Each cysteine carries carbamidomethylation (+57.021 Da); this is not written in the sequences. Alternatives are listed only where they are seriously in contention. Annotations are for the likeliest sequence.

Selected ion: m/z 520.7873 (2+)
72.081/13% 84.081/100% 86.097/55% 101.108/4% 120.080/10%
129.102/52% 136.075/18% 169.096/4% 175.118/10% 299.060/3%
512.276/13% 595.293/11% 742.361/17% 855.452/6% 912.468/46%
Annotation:
175.12  y1
595.29  y4
742.36  y5
855.45  y6
912.47  y7
169.10  b2-NH3
101.11  a1
512.28  precursor-NH3²⁺
84.08  imm(K-NH3)
86.10  imm(L/I)
120.08  imm(F)
Interpretation: KGLFSWFR
Probability: 99%
PTMs: none
Molecular formula: C52H73N13O10
Mass error: -0.3 ppm
Intensity explained: 76%
Backbone bonds with an ion: 5 of 7
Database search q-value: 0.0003
Precursor neutral mass: 1039.560 Da
Residues whose order the peaks leave open: S5-F7

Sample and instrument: Taxonomy: Pseudomonas putida KT2440. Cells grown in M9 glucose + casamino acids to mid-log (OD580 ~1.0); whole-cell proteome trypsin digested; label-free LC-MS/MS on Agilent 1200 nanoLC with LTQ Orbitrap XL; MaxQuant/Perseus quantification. Enzymatic digestion was performed using trypsin. Measured on LTQ Orbitrap XL.